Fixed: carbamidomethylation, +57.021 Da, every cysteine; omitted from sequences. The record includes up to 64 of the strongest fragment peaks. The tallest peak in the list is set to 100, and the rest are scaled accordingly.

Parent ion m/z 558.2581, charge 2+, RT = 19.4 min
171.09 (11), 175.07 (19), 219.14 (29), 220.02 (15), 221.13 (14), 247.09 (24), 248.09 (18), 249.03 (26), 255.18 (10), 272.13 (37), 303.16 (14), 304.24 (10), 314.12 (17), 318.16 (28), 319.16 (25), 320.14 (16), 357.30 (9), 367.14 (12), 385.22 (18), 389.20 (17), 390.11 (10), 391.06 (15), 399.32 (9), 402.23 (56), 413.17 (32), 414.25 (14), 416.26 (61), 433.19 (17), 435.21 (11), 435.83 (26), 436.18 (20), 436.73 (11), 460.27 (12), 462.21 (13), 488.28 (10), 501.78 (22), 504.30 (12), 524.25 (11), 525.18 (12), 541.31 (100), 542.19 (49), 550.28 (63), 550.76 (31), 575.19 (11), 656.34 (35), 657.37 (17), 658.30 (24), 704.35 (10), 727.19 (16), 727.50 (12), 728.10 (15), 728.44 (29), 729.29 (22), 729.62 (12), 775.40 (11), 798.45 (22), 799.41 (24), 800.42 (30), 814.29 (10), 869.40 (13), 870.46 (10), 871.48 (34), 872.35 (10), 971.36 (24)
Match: DMAAASEHGVK [0.99]
Modifications: none; Chemical formula: C45H74N14O17S; Calculated mass: 1114.5077 Da; Precursor error: -5.4 ppm; Matched intensity: 18%; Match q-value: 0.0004; Organism: Prymnesium parvum; Neutral mass: 1114.502 Da; Order not shown by the fragments: D1-M2, S6-H8, G9-K11
Peak annotations:
y3 +GVK 303.16
y6 +SEH 656.34
y7 +A 727.50
y8 +A 798.45
y9 +A 869.40
b2 +DM 247.09
b3 +A 318.16
b4 +A 389.20
b5 +A 460.27
b7-18 658.30
a2 219.14
y6 M+1 657.37

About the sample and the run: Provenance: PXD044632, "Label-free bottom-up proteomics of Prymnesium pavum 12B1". Source species: Prymnesium parvum. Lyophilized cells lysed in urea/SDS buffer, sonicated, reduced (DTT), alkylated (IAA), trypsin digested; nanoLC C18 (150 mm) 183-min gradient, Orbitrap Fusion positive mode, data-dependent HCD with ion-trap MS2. Proteins were digested with trypsin. Fragment spectra were generated by CID and measured on Orbitrap Fusion. Expect fragment mass errors of up to 0.5 m/z.